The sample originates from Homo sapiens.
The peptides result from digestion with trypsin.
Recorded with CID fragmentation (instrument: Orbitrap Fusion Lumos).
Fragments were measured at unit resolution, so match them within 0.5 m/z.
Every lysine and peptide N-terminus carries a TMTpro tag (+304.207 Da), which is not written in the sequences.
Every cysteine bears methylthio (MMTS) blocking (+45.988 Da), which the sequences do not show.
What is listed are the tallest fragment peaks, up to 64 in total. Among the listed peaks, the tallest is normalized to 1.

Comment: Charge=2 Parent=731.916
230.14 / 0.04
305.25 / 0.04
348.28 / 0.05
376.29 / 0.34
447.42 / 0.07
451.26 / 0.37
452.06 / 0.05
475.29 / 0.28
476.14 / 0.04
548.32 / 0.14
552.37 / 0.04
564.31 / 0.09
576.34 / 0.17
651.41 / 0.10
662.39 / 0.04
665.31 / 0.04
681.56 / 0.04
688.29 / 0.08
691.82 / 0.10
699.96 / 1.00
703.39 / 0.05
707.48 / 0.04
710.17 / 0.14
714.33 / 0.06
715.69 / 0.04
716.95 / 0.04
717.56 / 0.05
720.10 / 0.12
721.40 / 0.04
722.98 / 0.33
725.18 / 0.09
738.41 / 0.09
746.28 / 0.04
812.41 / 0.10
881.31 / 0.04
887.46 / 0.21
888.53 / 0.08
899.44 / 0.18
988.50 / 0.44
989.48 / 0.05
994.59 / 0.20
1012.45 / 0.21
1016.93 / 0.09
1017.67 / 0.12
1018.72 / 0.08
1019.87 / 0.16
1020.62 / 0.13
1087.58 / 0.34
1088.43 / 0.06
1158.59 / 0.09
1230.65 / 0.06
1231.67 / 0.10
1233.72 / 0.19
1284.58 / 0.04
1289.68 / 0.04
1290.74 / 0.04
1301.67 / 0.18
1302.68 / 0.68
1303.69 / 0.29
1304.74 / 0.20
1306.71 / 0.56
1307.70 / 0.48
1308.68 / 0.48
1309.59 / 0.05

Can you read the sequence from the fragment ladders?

Precursor: m/z 731.916; charge: 2+; neutral mass: 1461.817 Da.

y ions in order from the C-terminus, measured from water plus a proton (19.018):
y1 451.26: +432.24 = K(+304.21)
y2 564.31: +113.05 = L/I
y3 651.41: +87.10 = S
y4 738.41: +87.00 = S
y5 887.46: +149.05 = C(+45.99)
y6 988.50: +101.04 = T
y7 1087.58: +99.08 = V
Going from the last y ion to the whole peptide (MH+): 375.24 = A with the terminal +304.21

Starting from a proton (1.007), the b series reads from the N-terminus:
b1 376.29: +375.28 = A with the terminal +304.21
b2 475.29: +99.00 = V
b3 576.34: +101.05 = T
b5 812.41: +236.07 = a gap, perhaps C(+45.99) + S, or H + V
b6 899.44: +87.03 = S
b7 1012.45: +113.01 = L/I
Subtracting water and the last b ion from MH+: 432.36 = K(+304.21)

Peptide match AVTCSSIK; calc. mass 1461.818 Da. These steps cannot tell L from I.

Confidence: 99%
Assigned peaks: 451.26 is y1 +K; 564.31 is y2 +I; 651.41 is y3 +S; 738.41 is y4 +S; 887.46 is y5 +C; 988.50 is y6 +T; 1087.58 is y7 +V; 376.29 is b1 +A; 475.29 is b2 +V; 576.34 is b3 +T; 812.41 is b5 +CS; 899.44 is b6 +S; 1012.45 is b7 +I; 721.40 is y4-NH3; 707.48 is b4-H2O; 881.31 is b6-H2O; 994.59 is b7-H2O; 348.28 is a1; 447.42 is a2; 548.32 is a3; 722.98 is precursor-H2O++; 452.06 is y1 M+1; 476.14 is b2 M+1; 888.53 is y5 M+1; 989.48 is y6 M+1; 1088.43 is y7 M+1